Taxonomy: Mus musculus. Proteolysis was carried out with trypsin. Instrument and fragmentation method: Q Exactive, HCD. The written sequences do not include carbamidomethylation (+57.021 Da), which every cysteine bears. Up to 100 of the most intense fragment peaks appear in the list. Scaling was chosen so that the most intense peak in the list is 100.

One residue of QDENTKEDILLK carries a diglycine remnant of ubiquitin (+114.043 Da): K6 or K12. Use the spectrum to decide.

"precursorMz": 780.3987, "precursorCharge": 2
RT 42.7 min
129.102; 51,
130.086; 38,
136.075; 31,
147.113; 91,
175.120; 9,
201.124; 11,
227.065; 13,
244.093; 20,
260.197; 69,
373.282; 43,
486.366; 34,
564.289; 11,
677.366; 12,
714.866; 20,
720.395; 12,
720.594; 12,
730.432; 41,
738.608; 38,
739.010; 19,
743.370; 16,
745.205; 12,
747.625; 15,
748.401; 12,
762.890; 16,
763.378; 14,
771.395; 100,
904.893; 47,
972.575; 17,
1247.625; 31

K6, not K12, is consistent with y1 at 147.113, y2 at 260.197 and y3 at 373.282. QDENTK(gg)EDILLK, with K6 as the site.

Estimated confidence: secure, 99%
Annotation:
129.102  y1-18
130.086  y1-17
147.113  y1
227.065  b2-17
244.093  b2
260.197  y2
373.282  y3
486.366  y4
730.432  y6
771.395  parent-18(2+)
972.575  y7